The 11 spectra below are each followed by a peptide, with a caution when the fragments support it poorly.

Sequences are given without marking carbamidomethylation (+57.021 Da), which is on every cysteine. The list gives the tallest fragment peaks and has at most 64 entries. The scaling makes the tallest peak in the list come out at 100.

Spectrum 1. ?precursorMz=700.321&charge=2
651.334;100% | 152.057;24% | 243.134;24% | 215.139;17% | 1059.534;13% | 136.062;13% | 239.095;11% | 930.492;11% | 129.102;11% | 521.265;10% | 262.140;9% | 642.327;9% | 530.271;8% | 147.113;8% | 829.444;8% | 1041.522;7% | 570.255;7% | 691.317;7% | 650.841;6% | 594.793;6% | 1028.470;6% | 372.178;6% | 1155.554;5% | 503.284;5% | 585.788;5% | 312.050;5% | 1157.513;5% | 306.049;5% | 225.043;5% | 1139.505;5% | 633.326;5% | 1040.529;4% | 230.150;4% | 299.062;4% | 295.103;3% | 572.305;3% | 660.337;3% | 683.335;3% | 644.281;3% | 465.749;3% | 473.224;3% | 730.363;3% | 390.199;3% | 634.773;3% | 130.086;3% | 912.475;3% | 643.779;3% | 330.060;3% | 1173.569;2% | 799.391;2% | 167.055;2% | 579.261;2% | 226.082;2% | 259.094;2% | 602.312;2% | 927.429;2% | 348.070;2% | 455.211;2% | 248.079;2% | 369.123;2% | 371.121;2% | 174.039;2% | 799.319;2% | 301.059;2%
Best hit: LEEDKT(+79.97)TLNEK (confidence 30%); or LEDEKT(+79.97)TLNEK (confidence 30%); or LEDEKTT(+79.97)LNEK (confidence 15%)
Interpreted peaks (top candidate):
651.334;100% <precursor-H3PO4^2> | 152.057;24% <?> | 243.134;24% <b2> | 215.139;17% <a2> | 1059.534;13% <y9-H3PO4> | 136.062;13% <?> | 239.095;11% <?> | 930.492;11% <y8-H3PO4> | 129.102;11% <y1-H2O> | 521.265;10% <?> | 262.140;9% <?> | 642.327;9% <?> | 530.271;8% <y9-H3PO4^2> | 147.113;8% <y1> | 829.444;8% <?> | 1041.522;7% <?> | 570.255;7% <y9-H2O^2> | 691.317;7% <precursor-H2O^2> | 650.841;6% <?> | 594.793;6% <y10-H3PO4^2> | 1028.470;6% <y8> | 372.178;6% <b3> | 1155.554;5% <b10-H3PO4> | 503.284;5% <y4> | 585.788;5% <?> | 312.050;5% <?> | 1157.513;5% <y9> | 306.049;5% <?> | 225.043;5% <?> | 1139.505;5% <y9-H2O> | 633.326;5% <?> | 1040.529;4% <?> | 230.150;4% <?> | 299.062;4% <?> | 295.103;3% <?> | 572.305;3% <?> | 660.337;3% <?> | 683.335;3% <?> | 644.281;3% <y10^2 isotope> | 465.749;3% <y8-H3PO4^2> | 473.224;3% <?> | 730.363;3% <?> | 390.199;3% <y3> | 634.773;3% <y10-H2O^2> | 130.086;3% <y1-NH3> | 912.475;3% <b8-H3PO4> | 643.779;3% <y10^2> | 330.060;3% <?> | 1173.569;2% <?> | 799.391;2% <b7-H3PO4> | 167.055;2% <?> | 579.261;2% <y9^2> | 226.082;2% <?> | 259.094;2% <internal EE> | 602.312;2% <?> | 927.429;2% <?> | 348.070;2% <?> | 455.211;2% <?> | 248.079;2% <?> | 369.123;2% <?> | 371.121;2% <?> | 174.039;2% <?> | 799.319;2% <?> | 301.059;2% <?>

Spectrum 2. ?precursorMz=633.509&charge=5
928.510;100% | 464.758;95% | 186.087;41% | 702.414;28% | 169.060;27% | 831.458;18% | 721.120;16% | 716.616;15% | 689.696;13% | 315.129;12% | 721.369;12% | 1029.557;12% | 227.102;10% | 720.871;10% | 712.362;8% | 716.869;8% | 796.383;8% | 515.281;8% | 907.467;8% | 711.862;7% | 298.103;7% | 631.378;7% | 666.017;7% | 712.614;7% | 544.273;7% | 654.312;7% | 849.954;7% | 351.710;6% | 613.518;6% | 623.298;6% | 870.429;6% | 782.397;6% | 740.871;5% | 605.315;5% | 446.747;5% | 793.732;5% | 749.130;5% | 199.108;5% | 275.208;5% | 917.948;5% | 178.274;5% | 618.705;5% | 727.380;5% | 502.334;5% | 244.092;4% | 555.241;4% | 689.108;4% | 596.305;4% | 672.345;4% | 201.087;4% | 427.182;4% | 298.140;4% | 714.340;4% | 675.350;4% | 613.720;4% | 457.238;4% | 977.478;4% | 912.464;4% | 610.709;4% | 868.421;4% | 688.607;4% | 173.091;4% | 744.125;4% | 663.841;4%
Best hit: not identified

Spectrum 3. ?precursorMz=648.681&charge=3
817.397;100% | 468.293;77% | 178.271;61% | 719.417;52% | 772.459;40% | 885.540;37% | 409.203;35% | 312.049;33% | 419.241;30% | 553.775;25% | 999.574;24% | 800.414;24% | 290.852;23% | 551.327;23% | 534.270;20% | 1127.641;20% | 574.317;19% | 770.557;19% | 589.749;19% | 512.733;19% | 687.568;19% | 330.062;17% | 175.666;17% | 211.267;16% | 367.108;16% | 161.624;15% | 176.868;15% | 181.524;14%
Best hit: not identified

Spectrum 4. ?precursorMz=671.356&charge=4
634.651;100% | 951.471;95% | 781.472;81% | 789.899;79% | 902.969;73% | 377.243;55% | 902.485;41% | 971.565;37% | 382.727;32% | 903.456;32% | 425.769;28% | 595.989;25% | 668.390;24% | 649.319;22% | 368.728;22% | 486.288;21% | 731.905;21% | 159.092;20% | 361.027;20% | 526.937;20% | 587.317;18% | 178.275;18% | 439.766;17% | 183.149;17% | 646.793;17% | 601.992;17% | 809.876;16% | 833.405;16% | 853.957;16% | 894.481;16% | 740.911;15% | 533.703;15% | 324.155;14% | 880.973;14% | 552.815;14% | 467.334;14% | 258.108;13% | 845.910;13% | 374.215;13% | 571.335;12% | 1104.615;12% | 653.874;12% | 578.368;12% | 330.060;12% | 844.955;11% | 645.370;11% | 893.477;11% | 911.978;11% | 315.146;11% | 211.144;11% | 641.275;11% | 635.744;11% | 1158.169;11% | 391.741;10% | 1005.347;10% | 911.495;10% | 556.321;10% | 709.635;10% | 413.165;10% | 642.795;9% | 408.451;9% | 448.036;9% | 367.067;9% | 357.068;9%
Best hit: unidentified

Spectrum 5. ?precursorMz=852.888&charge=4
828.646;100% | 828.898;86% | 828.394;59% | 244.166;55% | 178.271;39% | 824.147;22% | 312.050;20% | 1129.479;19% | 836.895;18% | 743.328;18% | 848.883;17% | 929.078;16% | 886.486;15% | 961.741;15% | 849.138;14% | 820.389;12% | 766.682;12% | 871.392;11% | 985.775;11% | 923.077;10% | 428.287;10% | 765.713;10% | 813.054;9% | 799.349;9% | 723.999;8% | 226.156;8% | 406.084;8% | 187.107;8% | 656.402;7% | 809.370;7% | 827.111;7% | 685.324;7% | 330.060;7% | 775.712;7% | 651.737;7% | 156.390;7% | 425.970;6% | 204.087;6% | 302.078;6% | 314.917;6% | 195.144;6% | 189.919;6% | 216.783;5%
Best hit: none found

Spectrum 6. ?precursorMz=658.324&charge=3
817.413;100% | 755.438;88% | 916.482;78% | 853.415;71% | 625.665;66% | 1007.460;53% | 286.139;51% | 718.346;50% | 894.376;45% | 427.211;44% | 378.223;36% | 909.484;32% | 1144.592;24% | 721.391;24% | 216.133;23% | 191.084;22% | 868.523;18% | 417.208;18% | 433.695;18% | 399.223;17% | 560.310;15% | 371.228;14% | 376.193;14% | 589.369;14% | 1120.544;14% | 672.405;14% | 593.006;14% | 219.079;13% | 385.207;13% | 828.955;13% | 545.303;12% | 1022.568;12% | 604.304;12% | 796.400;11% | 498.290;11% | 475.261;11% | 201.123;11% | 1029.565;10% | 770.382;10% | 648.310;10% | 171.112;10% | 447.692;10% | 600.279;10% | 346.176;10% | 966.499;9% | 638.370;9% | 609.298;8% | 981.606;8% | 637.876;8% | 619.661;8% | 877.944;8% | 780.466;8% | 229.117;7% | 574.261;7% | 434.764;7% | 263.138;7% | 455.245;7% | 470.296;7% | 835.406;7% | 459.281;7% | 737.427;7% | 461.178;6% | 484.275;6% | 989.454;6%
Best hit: SMSKPS(+79.97)PVLLPLKSNS(+79.97)K (confidence 80%); or SMSKPS(+79.97)PVLLPLKS(+79.97)NSK (confidence 15%)
Interpreted peaks (top candidate):
817.413;100% <?> | 755.438;88% <y7-H3PO4> | 916.482;78% <?> | 853.415;71% <y7> | 625.665;66% <precursor-H3PO4^3> | 1007.460;53% <b9> | 286.139;51% <?> | 718.346;50% <?> | 894.376;45% <b8> | 427.211;44% <y7^2> | 378.223;36% <y7-H3PO4^2> | 909.484;32% <b9-H3PO4> | 1144.592;24% <?> | 721.391;24% <?> | 216.133;23% <y2-H3PO4> | 191.084;22% <a2> | 868.523;18% <y8-H3PO4> | 417.208;18% <y4-H3PO4> | 433.695;18% <?> | 399.223;17% <?> | 560.310;15% <b11-H3PO4^2> | 371.228;14% <?> | 376.193;14% <?> | 589.369;14% <y11-H3PO4^2> | 1120.544;14% <b10> | 672.405;14% <?> | 593.006;14% <?> | 219.079;13% <b2> | 385.207;13% <?> | 828.955;13% <y15-H3PO4^2> | 545.303;12% <y5-H3PO4> | 1022.568;12% <b10-H3PO4> | 604.304;12% <?> | 796.400;11% <b8-H3PO4> | 498.290;11% <?> | 475.261;11% <?> | 201.123;11% <?> | 1029.565;10% <?> | 770.382;10% <y13^2> | 648.310;10% <?> | 171.112;10% <?> | 447.692;10% <b8^2> | 600.279;10% <b6-H3PO4> | 346.176;10% <?> | 966.499;9% <y8> | 638.370;9% <?> | 609.298;8% <b11^2> | 981.606;8% <y9-H3PO4> | 637.876;8% <?> | 619.661;8% <?> | 877.944;8% <y15^2> | 780.466;8% <?> | 229.117;7% <?> | 574.261;7% <internal PS(+79.97)PVL> | 434.764;7% <y8-H3PO4^2> | 263.138;7% <?> | 455.245;7% <b9-H3PO4^2> | 470.296;7% <?> | 835.406;7% <y7-H2O> | 459.281;7% <?> | 737.427;7% <?> | 461.178;6% <internal PS(+79.97)PV> | 484.275;6% <?> | 989.454;6% <b9-H2O>

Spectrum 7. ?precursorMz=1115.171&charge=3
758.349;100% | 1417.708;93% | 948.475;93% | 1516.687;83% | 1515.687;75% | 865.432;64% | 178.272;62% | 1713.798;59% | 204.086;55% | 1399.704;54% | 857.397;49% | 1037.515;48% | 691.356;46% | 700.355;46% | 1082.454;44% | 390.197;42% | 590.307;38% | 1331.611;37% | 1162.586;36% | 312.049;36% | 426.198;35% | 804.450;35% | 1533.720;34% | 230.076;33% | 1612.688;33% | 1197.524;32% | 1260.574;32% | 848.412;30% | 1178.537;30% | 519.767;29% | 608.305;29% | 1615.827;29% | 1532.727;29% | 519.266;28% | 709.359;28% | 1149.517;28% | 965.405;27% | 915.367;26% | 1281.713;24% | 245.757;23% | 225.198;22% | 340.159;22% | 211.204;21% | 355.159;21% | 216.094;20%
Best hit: unidentified

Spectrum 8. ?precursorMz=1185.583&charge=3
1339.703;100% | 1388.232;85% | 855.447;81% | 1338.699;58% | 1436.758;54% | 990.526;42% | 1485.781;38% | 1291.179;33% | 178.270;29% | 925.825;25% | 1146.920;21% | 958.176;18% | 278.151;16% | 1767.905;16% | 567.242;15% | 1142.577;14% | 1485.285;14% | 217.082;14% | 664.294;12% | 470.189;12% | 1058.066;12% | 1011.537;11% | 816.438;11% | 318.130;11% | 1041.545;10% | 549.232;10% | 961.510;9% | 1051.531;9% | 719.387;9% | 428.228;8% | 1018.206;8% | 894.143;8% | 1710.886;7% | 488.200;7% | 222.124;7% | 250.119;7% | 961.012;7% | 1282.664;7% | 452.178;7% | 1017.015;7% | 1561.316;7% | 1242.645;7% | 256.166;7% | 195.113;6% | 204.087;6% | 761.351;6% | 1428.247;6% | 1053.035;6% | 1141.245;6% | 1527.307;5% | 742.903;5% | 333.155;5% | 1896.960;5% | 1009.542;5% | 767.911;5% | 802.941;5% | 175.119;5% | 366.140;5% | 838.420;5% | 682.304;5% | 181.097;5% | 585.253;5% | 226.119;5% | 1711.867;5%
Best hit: SETST(+79.97)PPPPPPGLIAHQGPQFPVMGVPPNFPQR (confidence 50%); or SETS(+79.97)TPPPPPPGLIAHQGPQFPVMGVPPNFPQR (confidence 45%)
Interpreted peaks (top candidate):
1339.703;100% <y25^2> | 1388.232;85% <y26^2> | 855.447;81% <y7> | 1338.699;58% <y12> | 1436.758;54% <y27^2> | 990.526;42% <?> | 1485.781;38% <y13> | 1291.179;33% <y24^2> | 178.270;29% <?> | 925.825;25% <?> | 1146.920;21% <?> | 958.176;18% <?> | 278.151;16% <?> | 1767.905;16% <y16> | 567.242;15% <?> | 1142.577;14% <y10> | 1485.285;14% <y28^2> | 217.082;14% <b2> | 664.294;12% <?> | 470.189;12% <?> | 1058.066;12% <?> | 1011.537;11% <y9> | 816.438;11% <?> | 318.130;11% <b3> | 1041.545;10% <?> | 549.232;10% <?> | 961.510;9% <?> | 1051.531;9% <?> | 719.387;9% <?> | 428.228;8% <y7^2> | 1018.206;8% <?> | 894.143;8% <?> | 1710.886;7% <y15> | 488.200;7% <b5-H3PO4> | 222.124;7% <?> | 250.119;7% <?> | 961.012;7% <?> | 1282.664;7% <y24-NH3^2> | 452.178;7% <?> | 1017.015;7% <y18^2> | 1561.316;7% <?> | 1242.645;7% <y23^2> | 256.166;7% <?> | 195.113;6% <internal PP> | 204.087;6% <?> | 761.351;6% <?> | 1428.247;6% <y27-NH3^2> | 1053.035;6% <?> | 1141.245;6% <?> | 1527.307;5% <?> | 742.903;5% <?> | 333.155;5% <?> | 1896.960;5% <?> | 1009.542;5% <?> | 767.911;5% <?> | 802.941;5% <?> | 175.119;5% <y1> | 366.140;5% <?> | 838.420;5% <y7-NH3> | 682.304;5% <b7-H3PO4> | 181.097;5% <?> | 585.253;5% <b6-H3PO4> | 226.119;5% <internal PQ> | 1711.867;5% <y15 isotope>

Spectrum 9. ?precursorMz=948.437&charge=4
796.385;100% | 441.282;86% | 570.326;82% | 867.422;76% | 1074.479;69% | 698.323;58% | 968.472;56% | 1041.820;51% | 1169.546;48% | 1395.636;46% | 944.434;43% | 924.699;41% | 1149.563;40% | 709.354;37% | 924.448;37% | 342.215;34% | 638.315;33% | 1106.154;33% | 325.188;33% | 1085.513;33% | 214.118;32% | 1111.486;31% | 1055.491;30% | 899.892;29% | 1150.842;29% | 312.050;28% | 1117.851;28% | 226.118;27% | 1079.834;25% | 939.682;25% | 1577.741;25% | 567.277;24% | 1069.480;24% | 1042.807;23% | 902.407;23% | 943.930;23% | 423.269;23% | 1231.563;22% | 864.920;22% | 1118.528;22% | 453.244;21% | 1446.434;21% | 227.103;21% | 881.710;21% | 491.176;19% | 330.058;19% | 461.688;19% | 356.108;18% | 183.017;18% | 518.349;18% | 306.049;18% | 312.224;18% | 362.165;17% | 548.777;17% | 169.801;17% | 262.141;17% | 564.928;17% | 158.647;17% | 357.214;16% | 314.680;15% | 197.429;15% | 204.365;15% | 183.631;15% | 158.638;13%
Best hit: not identified

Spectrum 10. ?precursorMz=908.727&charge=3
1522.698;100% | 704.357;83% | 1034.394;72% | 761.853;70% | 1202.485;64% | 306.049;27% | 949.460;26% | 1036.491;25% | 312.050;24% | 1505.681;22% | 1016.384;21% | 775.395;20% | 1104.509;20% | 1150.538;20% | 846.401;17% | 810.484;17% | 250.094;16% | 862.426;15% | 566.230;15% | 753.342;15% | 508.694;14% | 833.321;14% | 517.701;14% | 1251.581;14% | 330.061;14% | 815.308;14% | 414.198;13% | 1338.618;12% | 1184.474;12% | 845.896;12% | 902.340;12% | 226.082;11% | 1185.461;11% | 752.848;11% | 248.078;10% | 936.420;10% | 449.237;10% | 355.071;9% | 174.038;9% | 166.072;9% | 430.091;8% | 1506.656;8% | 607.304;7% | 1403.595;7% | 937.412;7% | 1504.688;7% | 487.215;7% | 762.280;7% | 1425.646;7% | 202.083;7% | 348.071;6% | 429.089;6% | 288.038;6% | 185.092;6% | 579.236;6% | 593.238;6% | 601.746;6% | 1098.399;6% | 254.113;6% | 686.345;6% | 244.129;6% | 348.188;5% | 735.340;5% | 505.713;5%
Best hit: THS(+79.97)GPTTASNPAPSSTNSSSAPSATNSK (confidence 70%); or THSGPT(+79.97)TASNPAPSSTNSSSAPSATNSK (confidence 15%); or T(+79.97)HSGPTTASNPAPSSTNSSSAPSATNSK (confidence 10%)
Interpreted peaks (top candidate):
1522.698;100% <y16> | 704.357;83% <y7> | 1034.394;72% <b10> | 761.853;70% <y16^2> | 1202.485;64% <b12> | 306.049;27% <?> | 949.460;26% <y10> | 1036.491;25% <y11> | 312.050;24% <?> | 1505.681;22% <y16-NH3> | 1016.384;21% <b10-H2O> | 775.395;20% <y8> | 1104.509;20% <b12-H3PO4> | 1150.538;20% <y12> | 846.401;17% <y18^2 isotope> | 810.484;17% <?> | 250.094;16% <?> | 862.426;15% <y9> | 566.230;15% <b11^2> | 753.342;15% <y16-NH3^2> | 508.694;14% <b10-H2O^2> | 833.321;14% <b8> | 517.701;14% <b10^2> | 1251.581;14% <y13> | 330.061;14% <?> | 815.308;14% <b8-H2O> | 414.198;13% <?> | 1338.618;12% <y14> | 1184.474;12% <b12-H2O> | 845.896;12% <y18^2> | 902.340;12% <b9-H2O> | 226.082;11% <?> | 1185.461;11% <b12-NH3> | 752.848;11% <y16-H2O^2> | 248.078;10% <?> | 936.420;10% <b10-H3PO4> | 449.237;10% <y4> | 355.071;9% <?> | 174.038;9% <?> | 166.072;9% <?> | 430.091;8% <?> | 1506.656;8% <?> | 607.304;7% <y6> | 1403.595;7% <?> | 937.412;7% <b10-H3PO4 isotope> | 1504.688;7% <y16-H2O> | 487.215;7% <internal PSSTN> | 762.280;7% <b7> | 1425.646;7% <y15> | 202.083;7% <internal SN> | 348.071;6% <?> | 429.089;6% <?> | 288.038;6% <?> | 185.092;6% <internal PS> | 579.236;6% <?> | 593.238;6% <b12-NH3^2> | 601.746;6% <b12^2> | 1098.399;6% <?> | 254.113;6% <?> | 686.345;6% <y7-H2O> | 244.129;6% <?> | 348.188;5% <y3> | 735.340;5% <b8-H3PO4> | 505.713;5% <?>

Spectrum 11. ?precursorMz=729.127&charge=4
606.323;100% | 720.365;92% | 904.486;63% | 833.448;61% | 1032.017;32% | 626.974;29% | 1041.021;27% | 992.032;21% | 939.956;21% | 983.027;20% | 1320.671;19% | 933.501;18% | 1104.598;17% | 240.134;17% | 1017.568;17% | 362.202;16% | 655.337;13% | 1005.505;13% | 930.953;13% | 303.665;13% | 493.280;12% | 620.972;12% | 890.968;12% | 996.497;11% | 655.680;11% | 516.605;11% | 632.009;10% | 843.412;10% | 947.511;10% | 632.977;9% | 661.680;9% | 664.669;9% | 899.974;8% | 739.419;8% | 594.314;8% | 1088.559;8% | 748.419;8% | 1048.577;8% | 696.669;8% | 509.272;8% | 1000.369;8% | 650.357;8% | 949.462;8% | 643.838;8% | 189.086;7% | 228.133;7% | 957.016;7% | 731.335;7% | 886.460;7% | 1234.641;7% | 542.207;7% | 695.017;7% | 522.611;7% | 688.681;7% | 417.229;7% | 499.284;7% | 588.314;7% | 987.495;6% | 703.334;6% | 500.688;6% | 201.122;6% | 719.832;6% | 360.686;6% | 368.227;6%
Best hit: unidentified

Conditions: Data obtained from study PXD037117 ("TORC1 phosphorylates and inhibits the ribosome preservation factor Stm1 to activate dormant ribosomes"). The study covers Saccharomyces cerevisiae and Homo sapiens. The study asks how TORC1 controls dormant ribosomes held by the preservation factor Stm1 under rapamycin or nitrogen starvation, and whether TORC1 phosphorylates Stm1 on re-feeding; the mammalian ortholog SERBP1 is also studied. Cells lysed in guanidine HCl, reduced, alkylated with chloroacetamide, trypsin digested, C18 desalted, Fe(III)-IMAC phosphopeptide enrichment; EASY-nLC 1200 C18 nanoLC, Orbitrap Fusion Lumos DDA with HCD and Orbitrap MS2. The instrument was Orbitrap Fusion Lumos.